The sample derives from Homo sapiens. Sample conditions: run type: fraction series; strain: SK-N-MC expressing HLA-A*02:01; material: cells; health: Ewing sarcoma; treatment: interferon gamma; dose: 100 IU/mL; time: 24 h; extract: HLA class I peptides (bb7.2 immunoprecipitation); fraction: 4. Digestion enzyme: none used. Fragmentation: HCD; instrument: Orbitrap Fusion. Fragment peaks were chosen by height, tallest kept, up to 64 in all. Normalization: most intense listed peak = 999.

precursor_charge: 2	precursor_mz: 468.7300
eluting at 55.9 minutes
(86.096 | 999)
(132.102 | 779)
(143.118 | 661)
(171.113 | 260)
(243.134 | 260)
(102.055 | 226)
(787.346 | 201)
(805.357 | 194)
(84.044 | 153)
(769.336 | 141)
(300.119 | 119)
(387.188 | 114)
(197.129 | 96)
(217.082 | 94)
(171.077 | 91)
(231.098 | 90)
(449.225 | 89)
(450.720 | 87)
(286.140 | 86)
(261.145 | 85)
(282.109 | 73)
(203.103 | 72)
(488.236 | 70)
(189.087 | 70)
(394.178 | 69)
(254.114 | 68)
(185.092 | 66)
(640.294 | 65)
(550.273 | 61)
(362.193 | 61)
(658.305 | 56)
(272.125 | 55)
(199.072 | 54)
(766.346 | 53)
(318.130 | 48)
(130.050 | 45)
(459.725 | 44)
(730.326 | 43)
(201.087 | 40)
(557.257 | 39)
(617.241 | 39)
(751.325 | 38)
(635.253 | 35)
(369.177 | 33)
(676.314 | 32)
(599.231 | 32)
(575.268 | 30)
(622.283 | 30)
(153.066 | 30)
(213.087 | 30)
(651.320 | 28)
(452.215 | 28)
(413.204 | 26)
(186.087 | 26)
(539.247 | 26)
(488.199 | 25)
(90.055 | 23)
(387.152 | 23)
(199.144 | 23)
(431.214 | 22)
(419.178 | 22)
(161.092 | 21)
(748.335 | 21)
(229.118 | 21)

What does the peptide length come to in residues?
Peptide length = 9 residues.

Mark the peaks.
132.10 → y1
261.15 → y2
362.19 → y3
449.23 → y4
550.27 → y5
651.32 → y6
766.35 → y7
171.11 → b2
286.14 → b3
387.19 → b4
488.24 → b5
575.27 → b6
676.31 → b7
805.36 → b8
243.13 → y2-18
431.21 → y4-18
748.34 → y7-18
369.18 → b4-18
557.26 → b6-18
658.31 → b7-18
787.35 → b8-18
143.12 → a2
459.73 → precursor-18^2+
161.09 → internal TS-28
171.08 → internal TS-18
185.09 → internal TT-18
189.09 → internal TS
199.07 → internal DT-18
203.10 → internal TT
213.09 → internal TE-18
217.08 → internal DT
229.12 → internal LD
231.10 → internal TE
300.12 → internal DTT-18
318.13 → internal DTT
419.18 → internal TSTE
84.04 → E-18 immonium
86.10 → L/I immonium
102.06 → E immonium

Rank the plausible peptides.
GLDTTSTEL (0.99)

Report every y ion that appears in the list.
y1, y2, y3, y4, y5, y6 and y7.

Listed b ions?
b2, b3, b4, b5, b6, b7 and b8.